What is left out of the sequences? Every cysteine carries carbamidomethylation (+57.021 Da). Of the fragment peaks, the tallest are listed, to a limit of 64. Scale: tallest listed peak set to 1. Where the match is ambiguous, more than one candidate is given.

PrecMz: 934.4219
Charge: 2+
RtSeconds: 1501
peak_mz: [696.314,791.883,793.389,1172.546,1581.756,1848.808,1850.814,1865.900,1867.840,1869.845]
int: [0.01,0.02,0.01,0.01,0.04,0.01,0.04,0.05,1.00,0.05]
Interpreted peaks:
1172.55,y9
696.31,b6
1867.84,prec
Potential peptides:
1. HMIEANPDAEYYTWK [weak, 60%]
2. other [weak, 40%]

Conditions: The sample originates from Phytophthora nicotianae. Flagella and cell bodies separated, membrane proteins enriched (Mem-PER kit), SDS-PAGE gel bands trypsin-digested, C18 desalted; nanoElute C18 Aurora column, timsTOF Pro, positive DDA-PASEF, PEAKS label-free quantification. Experimental condition: material: zoospore flagella membrane fraction; time: zoospore stage; medium: V8 liquid medium, then 2% water agar for 7 days, zoospores released in water; extract: membrane-enriched (Mem-PER), SDS-PAGE gel band in-gel tryptic digest. The peptides result from digestion with trypsin. The data come from timsTOF Pro.